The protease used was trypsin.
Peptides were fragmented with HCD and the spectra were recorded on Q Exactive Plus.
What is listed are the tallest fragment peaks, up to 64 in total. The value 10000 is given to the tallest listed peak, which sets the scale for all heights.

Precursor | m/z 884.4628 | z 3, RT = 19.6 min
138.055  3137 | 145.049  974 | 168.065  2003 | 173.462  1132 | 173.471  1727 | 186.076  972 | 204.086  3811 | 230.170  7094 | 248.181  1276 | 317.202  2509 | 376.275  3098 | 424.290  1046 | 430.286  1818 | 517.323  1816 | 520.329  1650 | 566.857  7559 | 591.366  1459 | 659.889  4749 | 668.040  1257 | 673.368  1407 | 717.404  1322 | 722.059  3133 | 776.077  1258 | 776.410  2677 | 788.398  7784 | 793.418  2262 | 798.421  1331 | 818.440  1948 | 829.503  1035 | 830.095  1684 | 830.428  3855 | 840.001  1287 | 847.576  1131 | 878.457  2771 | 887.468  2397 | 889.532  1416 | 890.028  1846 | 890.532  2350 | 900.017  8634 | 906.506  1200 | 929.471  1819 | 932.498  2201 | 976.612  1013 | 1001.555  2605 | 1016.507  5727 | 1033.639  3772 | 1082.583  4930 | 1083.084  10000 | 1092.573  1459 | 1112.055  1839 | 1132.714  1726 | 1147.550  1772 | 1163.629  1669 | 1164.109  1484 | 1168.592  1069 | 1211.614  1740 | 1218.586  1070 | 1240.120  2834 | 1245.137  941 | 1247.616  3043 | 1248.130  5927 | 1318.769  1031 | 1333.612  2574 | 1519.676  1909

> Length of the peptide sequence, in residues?
Residue count: 19.

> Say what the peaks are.
376.275 y1 +K(+229.16)
847.576 y3 +NK(+229.16)
424.290 y3 2+
976.612 y4 +E
1033.639 y5 +G
517.323 y5 2+
1132.714 y6 +V
566.857 y6 2+
1318.769 y8 +AD
659.889 y8 2+
717.404 y9 2+ +D
818.440 y11 2+ +MA
932.498 y13 2+ +VE
317.202 b1 +(+229.16)-S
430.286 b2 +L
673.368 b5 +GGE
788.398 b6 +D
887.468 b7 +V
1016.507 b8 +E
1147.550 b9 +M
1218.586 b10 +A
1333.612 b11 +D
1519.676 b13 +AD
878.457 p-H2O 3+
230.170 intact tag

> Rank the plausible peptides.
(+229.16)-SLGGEDVEMADADVGENK(+229.16)K(+229.16) [secure]

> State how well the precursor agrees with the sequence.
The calculated m/z is 884.4649, so the error is -2.4 ppm.

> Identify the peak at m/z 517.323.
m/z 517.323 is due to y5 2+, that is, the last 5 residues (GENKK), charge 2+.

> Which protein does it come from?
Nucleolar protein 56 (CTHT_0018510, G0S2U4, Chaetomium thermophilum), residues 495 to 513.